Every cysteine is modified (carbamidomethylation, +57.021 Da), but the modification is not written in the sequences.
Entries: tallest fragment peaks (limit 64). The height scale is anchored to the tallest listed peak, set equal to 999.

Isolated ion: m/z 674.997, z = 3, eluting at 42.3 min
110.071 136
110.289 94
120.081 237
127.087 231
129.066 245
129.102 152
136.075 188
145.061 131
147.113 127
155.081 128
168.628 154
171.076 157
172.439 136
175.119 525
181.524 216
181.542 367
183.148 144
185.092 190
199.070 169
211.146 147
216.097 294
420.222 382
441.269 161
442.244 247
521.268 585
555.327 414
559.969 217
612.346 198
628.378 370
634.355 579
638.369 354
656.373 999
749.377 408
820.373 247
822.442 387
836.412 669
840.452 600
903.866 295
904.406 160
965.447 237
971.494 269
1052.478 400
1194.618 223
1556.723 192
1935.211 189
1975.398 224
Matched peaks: 175.119 = y1; 420.222 = y4; 521.268 = y5; 634.355 = y6; 749.377 = y7; 836.412 = y8; 965.447 = y9; 1052.478 = y10; 442.244 = b4; 555.327 = b5; 656.373 = b6; 840.452 = b8; 971.494 = b9; 638.369 = b6-H2O; 822.442 = b8-H2O; 628.378 = a6; 145.061 = int SG; 185.092 = int PS
Peptide call: RDGLLTPSMSESDLTTSGR
Probability: 0.99
PTMs: none
Calculated monoisotopic mass: 2021.9688 Da
Intensity explained: 59%
Bonds covered: 12 of 18
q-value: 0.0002
Protein match: Tyrosine-protein phosphatase non-receptor type 21 (Ptpn21, Q62136)
Position in protein: 790-808
Protein's organism: Mus musculus
Residues whose order the peaks leave open: R1-L4, P7-S8, T16-G18

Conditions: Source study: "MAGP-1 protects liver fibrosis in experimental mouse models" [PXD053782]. The material is from Mus musculus. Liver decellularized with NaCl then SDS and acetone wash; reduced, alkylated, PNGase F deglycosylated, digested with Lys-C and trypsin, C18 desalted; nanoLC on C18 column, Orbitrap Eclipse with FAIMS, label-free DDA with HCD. Sample conditions: material: liver extracellular matrix scaffold; genotype: wild type (Mfap2+/+ littermate); treatment: carbon tetrachloride (CCl4) injection; time: 8 weeks of CCl4; extract: decellularized insoluble matrix, in-solution digest. The protease used was trypsin. Precursors were fragmented using HCD.